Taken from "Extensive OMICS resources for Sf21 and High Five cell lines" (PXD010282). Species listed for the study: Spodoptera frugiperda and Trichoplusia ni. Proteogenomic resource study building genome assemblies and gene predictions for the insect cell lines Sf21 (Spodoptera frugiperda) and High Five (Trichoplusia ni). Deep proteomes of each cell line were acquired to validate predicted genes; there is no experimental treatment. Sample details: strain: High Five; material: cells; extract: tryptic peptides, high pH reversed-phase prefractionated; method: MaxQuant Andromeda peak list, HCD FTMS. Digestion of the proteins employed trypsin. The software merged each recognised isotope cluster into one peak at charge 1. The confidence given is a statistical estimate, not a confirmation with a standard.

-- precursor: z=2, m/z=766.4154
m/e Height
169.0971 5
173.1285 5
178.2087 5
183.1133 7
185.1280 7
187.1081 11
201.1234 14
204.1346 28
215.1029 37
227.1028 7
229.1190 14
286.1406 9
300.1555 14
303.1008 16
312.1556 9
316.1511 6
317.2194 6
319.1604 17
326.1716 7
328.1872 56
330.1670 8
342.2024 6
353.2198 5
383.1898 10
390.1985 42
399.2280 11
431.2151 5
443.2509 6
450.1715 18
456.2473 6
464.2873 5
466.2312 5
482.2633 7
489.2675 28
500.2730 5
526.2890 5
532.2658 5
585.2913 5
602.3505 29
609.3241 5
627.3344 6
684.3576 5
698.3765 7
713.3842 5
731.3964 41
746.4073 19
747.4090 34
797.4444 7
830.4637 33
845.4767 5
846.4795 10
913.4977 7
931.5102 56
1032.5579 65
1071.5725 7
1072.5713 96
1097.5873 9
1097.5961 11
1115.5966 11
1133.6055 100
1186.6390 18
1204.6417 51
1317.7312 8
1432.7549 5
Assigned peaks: y2 +GK = 204.1346; y3 +N[+0.9840] = 319.1604; y4 +A = 390.1985; y5 +V = 489.2675; y6 +L = 602.3505; y7 +E = 731.3964; y8 +V = 830.4637; y9 +T = 931.5102; y10 +T = 1032.5579; y11 +T = 1133.6055; y12 +A = 1204.6417; y13 +L = 1317.7312; y14 +D = 1432.7549; b2 +VD = 215.1029; b3 +L = 328.1872; b4 +A = 399.2280; b5 +T = 500.2730; y7-H2O = 713.3842; y9-H2O = 913.4977; y11-H2O = 1115.5966; y12-H2O = 1186.6390; b5-H2O = 482.2633; b7-H2O = 684.3576; a2 = 187.1081; int(TV-CO) = 173.1285; int(TV-H2O) = 183.1133; int(LA) = 185.1280; int(TV) = 201.1234; int(DL) = 229.1190; int(VAN[+0.9840]) = 286.1406; int(DLA) = 300.1555; int(TVE-H2O) = 312.1556; int(TVE) = 330.1670; int(VEL) = 342.2024; int(TTVE) = 431.2151; int(TVEL) = 443.2509
Proposed peptide: VDLATTTVELVAN[+0.9840]GK - confident, 99%
Modified residues: deamidation on N13
Chemical formula: C66H114N16O25
Theoretical neutral mass: 1530.8141 Da
Share of listed intensity explained: 70%
Bond coverage: 13 of 14
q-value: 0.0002
Protein: leucine--tRNA ligase (LOC113508534, A0A7E5X4Q3)
Position in protein: 1148-1162
Taxon: Trichoplusia ni
Precursor neutral mass: 1530.816 Da
Residues the ladder does not order: G14-K15